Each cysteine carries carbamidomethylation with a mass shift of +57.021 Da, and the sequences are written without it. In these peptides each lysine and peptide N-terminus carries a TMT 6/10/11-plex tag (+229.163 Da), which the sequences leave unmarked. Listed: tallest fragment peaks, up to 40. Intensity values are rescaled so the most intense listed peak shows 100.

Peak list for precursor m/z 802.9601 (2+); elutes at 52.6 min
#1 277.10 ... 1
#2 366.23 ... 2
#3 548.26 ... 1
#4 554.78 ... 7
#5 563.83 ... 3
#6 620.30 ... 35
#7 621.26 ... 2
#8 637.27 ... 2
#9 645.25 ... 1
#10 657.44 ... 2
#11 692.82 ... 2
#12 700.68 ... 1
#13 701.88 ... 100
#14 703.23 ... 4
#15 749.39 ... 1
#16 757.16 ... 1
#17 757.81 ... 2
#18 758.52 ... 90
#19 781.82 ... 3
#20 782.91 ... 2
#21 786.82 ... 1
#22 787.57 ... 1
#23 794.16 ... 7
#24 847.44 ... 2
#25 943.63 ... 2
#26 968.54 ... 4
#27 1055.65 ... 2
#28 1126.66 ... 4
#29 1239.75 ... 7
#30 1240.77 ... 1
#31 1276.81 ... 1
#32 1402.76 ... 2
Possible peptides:
#1 VAEQTPLSALYLA (0.99)
Calculated mass: 1603.9024 Da
Precursor error: +2.0 ppm
Matched intensity: 41%
Bonds covered: 7 of 12
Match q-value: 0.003
Protein match: Aldehyde dehydrogenase X, mitochondrial (ALDH1B1, P30837)
Residues: 210-222
Organism: Homo sapiens
Termini: one end was not made by the enzyme
Order not shown by the fragments: V1-Q4, P6-L7, L12-A13
Fragment matches:
y3 366.23
b4 657.44
b5 758.52
p-H2O²⁺ 794.16
y8 847.44
b7 968.54
b8 1055.65
b9 1126.66
b10 1239.75
b10 isotope 1240.77
b11 1402.76

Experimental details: Species sampled: Homo sapiens. Sample details: material: cell line lysate. Digestion: trypsin. Measured on Orbitrap Fusion (CID). Fragment tolerance: 0.5 m/z.